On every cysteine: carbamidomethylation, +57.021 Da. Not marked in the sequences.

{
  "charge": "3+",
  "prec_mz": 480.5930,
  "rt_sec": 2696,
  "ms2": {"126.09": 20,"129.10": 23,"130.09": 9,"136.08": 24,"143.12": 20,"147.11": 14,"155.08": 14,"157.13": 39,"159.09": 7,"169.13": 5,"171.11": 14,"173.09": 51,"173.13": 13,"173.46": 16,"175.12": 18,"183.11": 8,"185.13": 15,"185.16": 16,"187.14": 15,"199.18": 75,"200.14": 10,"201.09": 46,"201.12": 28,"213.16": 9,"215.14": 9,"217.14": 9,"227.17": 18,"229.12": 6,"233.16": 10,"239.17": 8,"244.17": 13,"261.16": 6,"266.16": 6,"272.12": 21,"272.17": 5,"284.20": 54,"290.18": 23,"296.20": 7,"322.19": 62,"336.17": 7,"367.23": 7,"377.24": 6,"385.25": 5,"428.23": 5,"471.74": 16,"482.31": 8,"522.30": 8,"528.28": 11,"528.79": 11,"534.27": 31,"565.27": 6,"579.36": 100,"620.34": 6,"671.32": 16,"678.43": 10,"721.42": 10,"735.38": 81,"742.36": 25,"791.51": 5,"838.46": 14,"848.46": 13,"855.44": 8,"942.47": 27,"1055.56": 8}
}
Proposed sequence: AEAIISIAHPDFR
Match confidence: confident
Competing matches: none
PTMs: none | Share of listed intensity explained: 31% | Observed mass: 1438.757 Da | Residues the ladder does not order: A1-E2, P10-D11
Assignments:
a2: 173.09
y1: 175.12
b2: 201.09
b3: 272.12
y2: 322.19
y5++: 336.17
int(AIIS): 385.25
y7++: 428.23
y8++: 471.74
y9++: 528.28
y9++ isotope: 528.79
y4: 534.27
y11++: 620.34
y5: 671.32
y6: 742.36
y7: 855.44
y8: 942.47
y9: 1055.56

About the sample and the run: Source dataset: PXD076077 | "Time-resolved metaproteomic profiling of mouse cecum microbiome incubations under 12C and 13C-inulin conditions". Proteins were proteolysed with trypsin. Mass spectrometer Orbitrap Fusion, fragmentation HCD.